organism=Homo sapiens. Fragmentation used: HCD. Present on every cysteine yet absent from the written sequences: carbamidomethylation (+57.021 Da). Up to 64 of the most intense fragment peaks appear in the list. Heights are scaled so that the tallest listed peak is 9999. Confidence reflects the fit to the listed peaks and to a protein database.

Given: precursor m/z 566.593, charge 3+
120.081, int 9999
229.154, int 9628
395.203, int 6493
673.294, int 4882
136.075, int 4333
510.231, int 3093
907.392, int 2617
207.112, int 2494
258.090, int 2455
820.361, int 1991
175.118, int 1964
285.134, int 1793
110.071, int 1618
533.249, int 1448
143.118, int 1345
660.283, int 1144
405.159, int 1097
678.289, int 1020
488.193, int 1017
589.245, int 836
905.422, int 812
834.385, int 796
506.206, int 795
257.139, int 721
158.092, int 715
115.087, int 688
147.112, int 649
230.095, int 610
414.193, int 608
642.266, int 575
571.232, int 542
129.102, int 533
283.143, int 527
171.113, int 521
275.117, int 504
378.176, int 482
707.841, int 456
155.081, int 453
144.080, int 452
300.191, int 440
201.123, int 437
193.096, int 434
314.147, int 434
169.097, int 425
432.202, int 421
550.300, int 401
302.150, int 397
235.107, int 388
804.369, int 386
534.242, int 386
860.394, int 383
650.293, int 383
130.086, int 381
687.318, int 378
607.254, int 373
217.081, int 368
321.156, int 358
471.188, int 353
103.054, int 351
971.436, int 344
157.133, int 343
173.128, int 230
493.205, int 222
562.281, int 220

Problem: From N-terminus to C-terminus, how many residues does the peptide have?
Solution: Length: 14 residues.

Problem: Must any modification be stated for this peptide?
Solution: Negative.

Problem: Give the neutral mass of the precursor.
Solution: Neutral mass: 1696.757 Da; formula: (m/z − 1.00728) × 3.

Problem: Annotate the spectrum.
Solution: y1 +R 175.118; y3 +GY 395.203; y4 +D 510.231; y5 +Y 673.294; y6 +F 820.361; y7 +S 907.392; y13 3+ 534.242; b2 +PC 258.090; b3 +F 405.159; b4 +T 506.206; b5 +T 607.254; b6 +A 678.289; y1-NH3 158.092; y2-NH3 321.156; y3-NH3 378.176; y4-NH3 493.205; b4-H2O 488.193; b5-H2O 589.245; b6-H2O 660.283; b8-H2O 860.394; a2 230.095; a6 650.293; int. LS-CO 173.128; int. LS 201.123; int. SF-CO 207.112; int. SF 235.107; Imm-F 120.081; Imm-Y 136.075

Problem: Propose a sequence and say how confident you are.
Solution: PCFTTALSFYDGYR, 99%